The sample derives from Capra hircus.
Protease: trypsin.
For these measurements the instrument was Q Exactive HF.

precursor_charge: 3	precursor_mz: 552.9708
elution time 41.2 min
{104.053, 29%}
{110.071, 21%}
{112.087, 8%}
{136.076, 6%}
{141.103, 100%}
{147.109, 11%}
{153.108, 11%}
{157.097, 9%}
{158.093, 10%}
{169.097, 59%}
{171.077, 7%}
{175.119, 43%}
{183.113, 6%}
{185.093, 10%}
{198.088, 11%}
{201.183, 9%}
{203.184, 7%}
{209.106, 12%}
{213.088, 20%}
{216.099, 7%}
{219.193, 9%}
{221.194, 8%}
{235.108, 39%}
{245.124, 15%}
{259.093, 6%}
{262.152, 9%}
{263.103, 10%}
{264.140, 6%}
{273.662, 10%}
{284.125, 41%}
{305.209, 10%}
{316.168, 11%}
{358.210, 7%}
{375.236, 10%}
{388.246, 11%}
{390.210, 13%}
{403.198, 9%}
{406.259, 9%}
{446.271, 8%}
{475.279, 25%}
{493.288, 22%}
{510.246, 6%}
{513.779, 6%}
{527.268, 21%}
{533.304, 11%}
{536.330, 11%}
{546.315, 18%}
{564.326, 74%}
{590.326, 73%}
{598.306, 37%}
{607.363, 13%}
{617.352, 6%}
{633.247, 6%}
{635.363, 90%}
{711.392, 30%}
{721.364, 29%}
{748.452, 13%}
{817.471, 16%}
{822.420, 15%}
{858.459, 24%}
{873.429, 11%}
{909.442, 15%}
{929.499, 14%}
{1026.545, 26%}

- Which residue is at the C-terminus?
  R, arginine.

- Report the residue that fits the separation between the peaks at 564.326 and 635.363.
  The step is 71.037; alanine (A) has residue mass 71.037 and matches it.

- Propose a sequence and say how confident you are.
  [iTRAQ8plex]-TSAALSTMGSAISR
Match confidence: probable, 90%

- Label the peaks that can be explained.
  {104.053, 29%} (immonium M)
{110.071, 21%} (unknown)
{112.087, 8%} (immonium R-NH3)
{136.076, 6%} (unknown)
{141.103, 100%} (unknown)
{147.109, 11%} (unknown)
{153.108, 11%} (unknown)
{157.097, 9%} (unknown)
{158.093, 10%} (y1-NH3)
{169.097, 59%} (unknown)
{171.077, 7%} (unknown)
{175.119, 43%} (y1)
{183.113, 6%} (unknown)
{185.093, 10%} (unknown)
{198.088, 11%} (int. GSA-H2O)
{201.183, 9%} (unknown)
{203.184, 7%} (unknown)
{209.106, 12%} (unknown)
{213.088, 20%} (unknown)
{216.099, 7%} (int. GSA)
{219.193, 9%} (unknown)
{221.194, 8%} (unknown)
{235.108, 39%} (unknown)
{245.124, 15%} (y2-NH3)
{259.093, 6%} (unknown)
{262.152, 9%} (y2)
{263.103, 10%} (unknown)
{264.140, 6%} (unknown)
{273.662, 10%} (unknown)
{284.125, 41%} (unknown)
{305.209, 10%} (unknown)
{316.168, 11%} (unknown)
{358.210, 7%} (y3-NH3)
{375.236, 10%} (y3)
{388.246, 11%} (unknown)
{390.210, 13%} (unknown)
{403.198, 9%} (y8-NH3++)
{406.259, 9%} (b1)
{446.271, 8%} (y4)
{475.279, 25%} (b2-H2O)
{493.288, 22%} (b2)
{510.246, 6%} (unknown)
{513.779, 6%} (unknown)
{527.268, 21%} (unknown)
{533.304, 11%} (y5)
{536.330, 11%} (a3)
{546.315, 18%} (b3-H2O)
{564.326, 74%} (b3)
{590.326, 73%} (y6)
{598.306, 37%} (unknown)
{607.363, 13%} (unknown)
{617.352, 6%} (b4-H2O)
{633.247, 6%} (unknown)
{635.363, 90%} (b4)
{711.392, 30%} (unknown)
{721.364, 29%} (y7)
{748.452, 13%} (b5)
{817.471, 16%} (b6-H2O)
{822.420, 15%} (y8)
{858.459, 24%} (unknown)
{873.429, 11%} (unknown)
{909.442, 15%} (y9)
{929.499, 14%} (unknown)
{1026.545, 26%} (unknown)

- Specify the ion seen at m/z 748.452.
  Peak m/z 748.452 -> b5: the first 5 residues (TSAAL), charge 1+.